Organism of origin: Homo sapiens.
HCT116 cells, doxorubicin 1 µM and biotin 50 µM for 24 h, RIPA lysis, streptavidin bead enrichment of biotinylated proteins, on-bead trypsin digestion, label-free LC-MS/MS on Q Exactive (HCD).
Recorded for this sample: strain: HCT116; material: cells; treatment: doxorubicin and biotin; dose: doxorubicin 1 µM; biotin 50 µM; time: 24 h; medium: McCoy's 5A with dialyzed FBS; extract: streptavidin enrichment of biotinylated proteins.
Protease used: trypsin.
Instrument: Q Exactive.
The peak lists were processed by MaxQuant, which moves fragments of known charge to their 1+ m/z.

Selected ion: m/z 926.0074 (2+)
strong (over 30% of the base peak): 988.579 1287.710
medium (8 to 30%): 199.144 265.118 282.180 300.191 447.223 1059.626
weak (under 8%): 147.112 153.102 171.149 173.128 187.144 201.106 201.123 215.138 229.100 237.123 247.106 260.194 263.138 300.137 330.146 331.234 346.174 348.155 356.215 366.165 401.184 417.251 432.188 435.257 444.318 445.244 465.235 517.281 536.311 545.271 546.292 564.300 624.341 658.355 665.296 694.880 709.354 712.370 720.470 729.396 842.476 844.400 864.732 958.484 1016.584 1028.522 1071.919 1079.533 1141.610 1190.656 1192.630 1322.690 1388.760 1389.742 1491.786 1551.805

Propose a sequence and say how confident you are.
1. VVTYTPMAPGNYLIAIK	99%

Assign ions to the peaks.
1287.710 → y12
988.579 → y9
265.118 → int TY
300.191 → b3
1059.626 → y10
199.144 → b2
282.180 → b3-H2O
366.165 → int TYT
237.123 → int TY-CO
348.155 → int TYT-H2O
546.292 → b5-H2O
1388.760 → y13
171.149 → a2
465.235 → int VTYT
300.137 → int PMA
564.300 → b5
445.244 → b4-H2O
658.355 → int PGNYLI
201.123 → int VT
229.100 → int PM
331.234 → y3
1551.805 → y14
1190.656 → y11
545.271 → int PGNYL
432.188 → int PGNY
201.106 → int PM-CO
173.128 → int VT-CO
694.880 → y13^2+
444.318 → y4
147.112 → y1
330.146 → int TPM
247.106 → int TY-H2O
401.184 → int TPMA
260.194 → y2
720.470 → y6

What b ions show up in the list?
b2, b3 and b5.

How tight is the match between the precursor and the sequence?
From the calculated m/z, 926.0079, an error of -0.5 ppm follows.

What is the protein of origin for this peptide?
Filamin-C (FLNC, Q14315), residues 2560 to 2576.